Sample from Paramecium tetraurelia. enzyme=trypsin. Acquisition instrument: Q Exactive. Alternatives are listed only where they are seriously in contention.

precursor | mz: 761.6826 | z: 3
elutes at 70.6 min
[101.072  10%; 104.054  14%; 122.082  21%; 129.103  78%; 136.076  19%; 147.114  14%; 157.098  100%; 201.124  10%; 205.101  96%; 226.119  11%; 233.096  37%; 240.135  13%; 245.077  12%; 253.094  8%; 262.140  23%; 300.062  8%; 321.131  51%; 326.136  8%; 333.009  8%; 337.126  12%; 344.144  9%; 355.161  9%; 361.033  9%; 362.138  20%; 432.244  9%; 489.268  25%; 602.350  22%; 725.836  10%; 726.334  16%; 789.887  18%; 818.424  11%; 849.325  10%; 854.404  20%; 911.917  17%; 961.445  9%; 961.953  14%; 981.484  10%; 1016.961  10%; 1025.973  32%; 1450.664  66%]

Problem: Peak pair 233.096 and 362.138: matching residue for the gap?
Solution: For a gap of 129.042, the match is glutamate (E), with residue mass 129.043.

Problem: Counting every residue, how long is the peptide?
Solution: Residue count: 20.

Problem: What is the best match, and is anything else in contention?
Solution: TMEVDEKPQEDYTDIGGLDK (near certain)

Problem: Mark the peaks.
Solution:
- 101.07: immonium Q
- 104.05: immonium M
- 129.10: y(1)-H2O
- 136.08: immonium Y
- 147.11: y(1)
- 205.10: a(2)
- 226.12: internal PQ
- 233.10: b(2)
- 245.08: internal DE
- 262.14: y(2)
- 326.14: internal EVD-H2O
- 344.14: internal EVD
- 355.16: internal PQE
- 362.14: b(3)
- 432.24: y(4)
- 489.27: y(5)
- 602.35: y(6)
- 725.84: y(13)++
- 726.33: y(13)++ M+1
- 789.89: y(14)++
- 818.42: y(8)
- 854.40: y(15)++
- 911.92: y(16)++
- 961.45: y(17)++
- 961.95: y(17)++ M+1
- 981.48: y(9)
- 1016.96: y(18)-H2O++
- 1025.97: y(18)++
- 1450.66: y(13)